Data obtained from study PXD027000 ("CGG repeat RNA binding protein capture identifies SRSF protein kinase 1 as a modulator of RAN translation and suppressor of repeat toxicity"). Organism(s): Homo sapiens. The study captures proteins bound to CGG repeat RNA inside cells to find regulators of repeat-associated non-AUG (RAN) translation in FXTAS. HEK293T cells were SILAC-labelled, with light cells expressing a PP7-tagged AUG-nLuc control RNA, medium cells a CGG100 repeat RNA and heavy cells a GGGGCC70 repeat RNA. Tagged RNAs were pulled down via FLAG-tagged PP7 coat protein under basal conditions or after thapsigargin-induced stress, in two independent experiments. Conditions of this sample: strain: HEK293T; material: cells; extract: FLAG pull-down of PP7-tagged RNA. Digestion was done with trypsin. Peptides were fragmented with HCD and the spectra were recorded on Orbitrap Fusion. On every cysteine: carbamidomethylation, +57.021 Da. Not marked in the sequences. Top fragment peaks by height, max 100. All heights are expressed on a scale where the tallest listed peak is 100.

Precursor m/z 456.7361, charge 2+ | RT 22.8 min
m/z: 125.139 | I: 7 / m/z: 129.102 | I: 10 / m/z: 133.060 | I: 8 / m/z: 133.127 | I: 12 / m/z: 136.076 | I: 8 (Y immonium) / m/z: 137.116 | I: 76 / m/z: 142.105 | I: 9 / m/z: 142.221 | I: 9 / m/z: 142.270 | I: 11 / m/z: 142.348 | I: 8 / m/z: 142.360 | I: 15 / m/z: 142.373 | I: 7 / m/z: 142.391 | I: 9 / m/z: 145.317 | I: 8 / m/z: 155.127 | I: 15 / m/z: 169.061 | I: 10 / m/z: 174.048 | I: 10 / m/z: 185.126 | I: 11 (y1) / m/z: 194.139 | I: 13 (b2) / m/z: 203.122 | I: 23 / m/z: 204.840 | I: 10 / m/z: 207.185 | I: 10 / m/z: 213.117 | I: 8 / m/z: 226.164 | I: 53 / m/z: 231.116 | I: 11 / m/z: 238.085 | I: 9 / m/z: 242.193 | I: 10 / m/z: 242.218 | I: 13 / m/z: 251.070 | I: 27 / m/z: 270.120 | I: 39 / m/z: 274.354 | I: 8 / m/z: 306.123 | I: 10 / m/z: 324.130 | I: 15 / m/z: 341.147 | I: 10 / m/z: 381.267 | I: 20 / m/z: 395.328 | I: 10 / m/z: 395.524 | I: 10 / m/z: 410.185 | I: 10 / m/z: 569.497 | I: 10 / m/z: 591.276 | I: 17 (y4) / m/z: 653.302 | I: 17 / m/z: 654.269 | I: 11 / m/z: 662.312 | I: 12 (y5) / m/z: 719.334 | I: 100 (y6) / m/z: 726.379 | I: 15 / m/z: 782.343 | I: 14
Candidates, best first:
  GK[+8.0142]GAYQDR[+10.0083]	0.99
Mods: a heavy SILAC label on K2 and a heavy SILAC label on R8
Calculated monoisotopic mass: 911.4580 Da
Backbone bonds with an ion: 4 of 7
Protein: T-complex protein 1 subunit delta (CCT4, P50991)
Position in protein: 20-27
Protein's organism: Homo sapiens
Measured neutral mass: 911.458 Da
Residues the ladder does not order: G1-K2, Y5-D7